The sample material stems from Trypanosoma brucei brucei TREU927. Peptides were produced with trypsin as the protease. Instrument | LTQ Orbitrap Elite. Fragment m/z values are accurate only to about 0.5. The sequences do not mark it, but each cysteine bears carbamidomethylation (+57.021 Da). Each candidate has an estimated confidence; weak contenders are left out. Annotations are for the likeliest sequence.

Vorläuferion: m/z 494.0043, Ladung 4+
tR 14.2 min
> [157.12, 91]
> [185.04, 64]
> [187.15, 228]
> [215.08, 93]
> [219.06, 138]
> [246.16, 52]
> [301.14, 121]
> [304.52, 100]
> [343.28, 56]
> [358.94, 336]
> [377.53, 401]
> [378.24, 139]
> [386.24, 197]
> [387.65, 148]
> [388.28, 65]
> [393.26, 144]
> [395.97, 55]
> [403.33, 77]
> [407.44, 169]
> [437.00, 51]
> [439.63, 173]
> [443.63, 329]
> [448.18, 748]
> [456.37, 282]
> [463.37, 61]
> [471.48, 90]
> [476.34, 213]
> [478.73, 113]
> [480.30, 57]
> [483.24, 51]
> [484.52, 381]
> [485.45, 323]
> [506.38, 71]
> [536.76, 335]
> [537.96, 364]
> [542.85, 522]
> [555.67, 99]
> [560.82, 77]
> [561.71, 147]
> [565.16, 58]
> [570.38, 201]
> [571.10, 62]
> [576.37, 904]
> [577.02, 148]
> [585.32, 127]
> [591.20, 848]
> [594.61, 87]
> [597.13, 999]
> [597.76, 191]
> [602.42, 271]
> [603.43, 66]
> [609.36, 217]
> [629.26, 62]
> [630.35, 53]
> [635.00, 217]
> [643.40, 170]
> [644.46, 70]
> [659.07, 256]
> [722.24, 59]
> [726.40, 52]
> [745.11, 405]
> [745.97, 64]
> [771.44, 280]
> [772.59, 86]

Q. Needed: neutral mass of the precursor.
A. A neutral mass of 1971.988 Da follows from (m/z − 1.00728) × 4.

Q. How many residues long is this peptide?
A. Peptide length = 16 residues.

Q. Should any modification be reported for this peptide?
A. The answer is no.

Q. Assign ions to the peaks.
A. 456.37 = y7++, 537.96 = y8++ +Y, 358.94 = y8+++, 602.42 = y9++ +E, 659.07 = y10++ +L, 745.11 = y12++ +TA, 542.85 = y13+++ +H, 597.13 = y14+++ +Y, 635.00 = y15+++ +L, 185.04 = b2 +AL, 643.40 = y5-NH3, 157.12 = a2 or y1-H2O, 644.46 = y5-NH3 iso1

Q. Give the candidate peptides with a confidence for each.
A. ALYHTALEYHNETVRR
Probability: 99%
Could also be: -

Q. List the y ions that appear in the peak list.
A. y7, y8, y9, y10, y12, y13, y14 and y15.

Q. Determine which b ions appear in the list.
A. b2.

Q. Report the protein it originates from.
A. Mitochondrial SSU ribosomal protein (Tb11.02.0130, Q386Q7), residues 641 to 656.